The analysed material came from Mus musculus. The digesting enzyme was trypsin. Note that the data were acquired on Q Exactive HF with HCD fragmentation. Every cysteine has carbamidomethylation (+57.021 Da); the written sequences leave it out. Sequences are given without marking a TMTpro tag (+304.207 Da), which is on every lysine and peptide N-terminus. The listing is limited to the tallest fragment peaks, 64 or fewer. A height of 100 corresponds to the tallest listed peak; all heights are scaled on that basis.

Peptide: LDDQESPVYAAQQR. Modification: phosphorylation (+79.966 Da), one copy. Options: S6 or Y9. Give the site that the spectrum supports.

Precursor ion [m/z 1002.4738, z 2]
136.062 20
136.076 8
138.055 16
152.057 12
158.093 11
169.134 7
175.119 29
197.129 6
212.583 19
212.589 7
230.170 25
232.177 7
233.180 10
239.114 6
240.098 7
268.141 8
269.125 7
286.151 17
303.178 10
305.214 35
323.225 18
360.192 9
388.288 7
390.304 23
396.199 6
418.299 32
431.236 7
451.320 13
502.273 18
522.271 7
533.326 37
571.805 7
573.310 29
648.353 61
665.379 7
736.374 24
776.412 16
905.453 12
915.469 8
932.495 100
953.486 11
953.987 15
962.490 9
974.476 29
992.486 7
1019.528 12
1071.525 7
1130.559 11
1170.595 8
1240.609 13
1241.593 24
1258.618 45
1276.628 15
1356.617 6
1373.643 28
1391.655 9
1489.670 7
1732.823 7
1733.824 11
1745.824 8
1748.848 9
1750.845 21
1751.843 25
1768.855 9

Evidence: y6 at 736.374 and y8 at 932.495. Fits S6. Does not fit Y9. The site is S6: LDDQES(ph)PVYAAQQR.

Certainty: 99%
Peak assignments: y1 at 175.12, y2 at 303.18, y3 at 431.24, y4 at 502.27, y5 at 573.31, y6 at 736.37, y8 at 932.50, b1 at 418.30, b2 at 533.33, b3 at 648.35, b4 at 776.41, b5 at 905.45, y1-NH3 at 158.09, y2-NH3 at 286.15, y8-NH3 at 915.47, y10-H3PO4 at 1130.56, y11-H3PO4 at 1258.62, y12-H3PO4 at 1373.64, b6-H3PO4 at 974.48, b7-H3PO4 at 1071.53, b8-H3PO4 at 1170.60, a1 at 390.30, precursor-H3PO4^2+ at 953.49, int(PV-CO) at 169.13, int(PV) at 197.13, int(PVY) at 360.19, immonium Y at 136.08, whole tag at 305.21, precursor-H3PO4^2+ 13C at 953.99